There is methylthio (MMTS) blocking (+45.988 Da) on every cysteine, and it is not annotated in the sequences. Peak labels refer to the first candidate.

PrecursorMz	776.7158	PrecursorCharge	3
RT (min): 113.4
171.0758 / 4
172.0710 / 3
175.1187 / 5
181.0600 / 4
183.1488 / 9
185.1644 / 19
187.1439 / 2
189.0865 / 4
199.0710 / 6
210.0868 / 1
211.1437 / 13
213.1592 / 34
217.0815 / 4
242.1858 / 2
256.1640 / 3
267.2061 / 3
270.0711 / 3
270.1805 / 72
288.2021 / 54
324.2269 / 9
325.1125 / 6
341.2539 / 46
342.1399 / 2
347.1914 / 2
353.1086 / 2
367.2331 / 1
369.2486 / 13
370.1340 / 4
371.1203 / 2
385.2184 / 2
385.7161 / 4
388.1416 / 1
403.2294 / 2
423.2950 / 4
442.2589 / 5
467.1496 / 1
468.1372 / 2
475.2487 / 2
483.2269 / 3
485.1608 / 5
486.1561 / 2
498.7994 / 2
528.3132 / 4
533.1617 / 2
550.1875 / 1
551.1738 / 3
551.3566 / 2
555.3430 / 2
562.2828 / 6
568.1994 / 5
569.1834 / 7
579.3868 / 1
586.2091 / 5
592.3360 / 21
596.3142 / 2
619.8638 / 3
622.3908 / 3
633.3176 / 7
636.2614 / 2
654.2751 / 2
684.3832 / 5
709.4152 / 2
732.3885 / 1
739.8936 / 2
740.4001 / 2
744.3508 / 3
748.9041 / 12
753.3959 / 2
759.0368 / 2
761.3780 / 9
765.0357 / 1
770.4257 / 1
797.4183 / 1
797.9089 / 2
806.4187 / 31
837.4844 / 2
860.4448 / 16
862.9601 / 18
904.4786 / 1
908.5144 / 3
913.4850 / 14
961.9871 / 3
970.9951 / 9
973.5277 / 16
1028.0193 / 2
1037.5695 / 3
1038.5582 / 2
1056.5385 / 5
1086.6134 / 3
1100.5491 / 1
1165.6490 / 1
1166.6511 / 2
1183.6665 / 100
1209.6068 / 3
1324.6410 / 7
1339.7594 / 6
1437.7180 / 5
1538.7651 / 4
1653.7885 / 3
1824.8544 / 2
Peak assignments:
y(1)	175.1187
y(2)	288.2021
y(3)	403.2294
y(6)	770.4257
y(6)++	385.7161
y(7)++	442.2589
y(8)++	498.7994
y(9)++	555.3430
y(10)++	619.8638
y(11)++	684.3832
y(12)++	748.9041
y(13)++	806.4187
y(14)++	862.9601
y(15)++	913.4850
y(16)++	970.9951
y(17)++	1028.0193
y(18)++	1056.5385
b(2)	217.0815
b(4)	388.1416
y(3)-H2O	385.2184
y(6)-NH3	753.3959
y(12)-H2O++	739.8936
y(13)-H2O++	797.4183
y(13)-NH3++	797.9089
y(15)-H2O++	904.4786
y(16)-H2O++	961.9871
b(2)-H2O	199.0710
b(4)-H2O	370.1340
b(4)-NH3	371.1203
b(5)-H2O	485.1608
b(6)-H2O	586.2091
a(2)	189.0865
int. ILP	324.2269
int. PNRN(deam)	483.2269
int. PNRN(deam)L	596.3142
y(12)-H2O++ 13C	740.4001
Peptide call: ESGNDTIDEEELILPNRN(deam)LR (almost certain)
Modifications: deamidation on N18
Chemical formula: C96H158N28O39
Calculated mass: 2327.1241 Da
Precursor mass error: +0.6 ppm
Cleavages seen: 16 of 19
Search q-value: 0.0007
Protein match: PHD finger protein 3 (PHF3, Q92576)
Location: 96-115
Species: Homo sapiens
Observed mass: 2327.126 Da

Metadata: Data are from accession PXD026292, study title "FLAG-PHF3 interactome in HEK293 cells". Sample origin: Homo sapiens. The sample: strain: HEK293T; material: cells (anti-FLAG immunoprecipitate); time: 48 h after transfection. Cleavage enzyme: trypsin. Tandem mass spectra were obtained on Q Exactive by means of HCD fragmentation.